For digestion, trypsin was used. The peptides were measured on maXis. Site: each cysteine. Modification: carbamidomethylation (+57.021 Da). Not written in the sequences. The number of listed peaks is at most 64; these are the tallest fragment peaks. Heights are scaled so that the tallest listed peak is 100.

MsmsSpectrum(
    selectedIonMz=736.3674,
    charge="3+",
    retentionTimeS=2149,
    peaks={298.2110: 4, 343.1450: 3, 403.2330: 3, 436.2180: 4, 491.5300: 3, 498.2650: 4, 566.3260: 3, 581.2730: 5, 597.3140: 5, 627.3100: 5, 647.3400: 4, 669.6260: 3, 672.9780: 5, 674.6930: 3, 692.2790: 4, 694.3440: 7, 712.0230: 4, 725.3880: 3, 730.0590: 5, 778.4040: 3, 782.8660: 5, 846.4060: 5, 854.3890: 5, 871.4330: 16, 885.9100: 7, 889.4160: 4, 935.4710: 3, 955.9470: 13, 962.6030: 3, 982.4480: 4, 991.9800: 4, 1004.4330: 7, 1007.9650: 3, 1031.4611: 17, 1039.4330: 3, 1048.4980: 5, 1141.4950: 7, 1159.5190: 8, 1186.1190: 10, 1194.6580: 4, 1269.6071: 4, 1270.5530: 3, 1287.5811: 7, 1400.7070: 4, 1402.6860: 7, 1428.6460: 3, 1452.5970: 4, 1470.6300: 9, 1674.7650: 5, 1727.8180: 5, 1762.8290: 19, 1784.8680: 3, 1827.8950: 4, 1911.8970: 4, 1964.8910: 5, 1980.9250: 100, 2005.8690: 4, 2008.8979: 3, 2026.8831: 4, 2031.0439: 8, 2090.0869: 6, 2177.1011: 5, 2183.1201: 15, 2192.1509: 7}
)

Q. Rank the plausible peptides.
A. LIAFAQYLQQCPFEDHVK
Estimated confidence: almost certain, 99%

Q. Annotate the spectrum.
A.
y4 498.2650
y5 627.3100
y7 871.4330
y7++ 436.2180
y8 1031.4611
y9 1159.5190
y10 1287.5811
y13++ 846.4060
y14 1762.8290
y16 1980.9250
b3 298.2110
y9-H2O 1141.4950
y10-NH3 1270.5530
y13-NH3 1674.7650
y16-NH3++ 982.4480
int. IAFA 403.2330

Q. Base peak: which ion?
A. The peak at m/z 1980.9250 comes from y16, that is, the last 16 residues (AFAQYLQQCPFEDHVK), charge 1+.

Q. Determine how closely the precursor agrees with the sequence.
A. Calculated m/z: 736.3700; error: -3.5 ppm.

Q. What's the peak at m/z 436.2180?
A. The m/z 436.2180 peak is y7++, meaning the last 7 residues (PFEDHVK), charge 2+.

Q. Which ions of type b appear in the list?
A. b3.